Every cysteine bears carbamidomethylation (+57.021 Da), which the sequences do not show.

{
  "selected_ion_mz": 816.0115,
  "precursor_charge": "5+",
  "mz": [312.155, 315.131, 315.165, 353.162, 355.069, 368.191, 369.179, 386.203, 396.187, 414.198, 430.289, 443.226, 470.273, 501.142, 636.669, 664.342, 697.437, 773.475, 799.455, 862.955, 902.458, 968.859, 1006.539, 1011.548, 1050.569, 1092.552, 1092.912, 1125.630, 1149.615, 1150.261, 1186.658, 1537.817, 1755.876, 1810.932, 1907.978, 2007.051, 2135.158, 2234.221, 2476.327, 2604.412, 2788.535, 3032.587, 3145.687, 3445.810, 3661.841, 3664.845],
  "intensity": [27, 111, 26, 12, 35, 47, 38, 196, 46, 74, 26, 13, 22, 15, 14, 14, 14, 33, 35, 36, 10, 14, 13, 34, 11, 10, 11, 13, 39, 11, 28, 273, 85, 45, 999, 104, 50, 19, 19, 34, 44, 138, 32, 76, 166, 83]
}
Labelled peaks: 315.131 (b4) | 386.203 (a5) | 396.187 (b5-H2O) | 414.198 (b5) | 430.289 (y3) | 443.226 (y11+++) | 636.669 (y16+++) | 664.342 (y11++) | 1011.548 (y27+++) | 1537.817 (y13) | 1810.932 (y15) | 1907.978 (y16) | 2007.051 (y17) | 2135.158 (y18) | 2234.221 (y19) | 2476.327 (y22) | 2604.412 (y23) | 2788.535 (y25) | 3032.587 (y27) | 3145.687 (y28) | 3445.810 (y31)
Top hit: AGEGVGCGNEIEDAIKNGAVKVPSWPLYYALNTGDVRR - 90%
Molecular formula: C178H279N51O57S; Theoretical neutral mass: 4075.0222 Da; Intensity explained: 74%; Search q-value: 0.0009; Protein match: Uncharacterized protein (NVIE_013660, A0A060HJZ5); Position in protein: 269-306; Order not shown by the fragments: A1-G4, G6-C7, G8-E10, E12-D13, A14-I15, N17-A19, S24-W25, P26-L27, Y28-D35, V36-R38

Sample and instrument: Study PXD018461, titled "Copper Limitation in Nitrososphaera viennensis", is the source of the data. Organism: Nitrososphaera viennensis EN76. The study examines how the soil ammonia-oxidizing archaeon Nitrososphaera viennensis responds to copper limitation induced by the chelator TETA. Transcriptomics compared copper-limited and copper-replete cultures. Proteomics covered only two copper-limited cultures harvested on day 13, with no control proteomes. Recorded for this sample: strain: EN76; material: cells; treatment: copper limitation (TETA chelator); time: 13 days; extract: TRIzol protein extract. The peptides result from digestion with trypsin. Instrument used: Q Exactive Plus. The software merged each recognised isotope cluster into one peak at charge 1.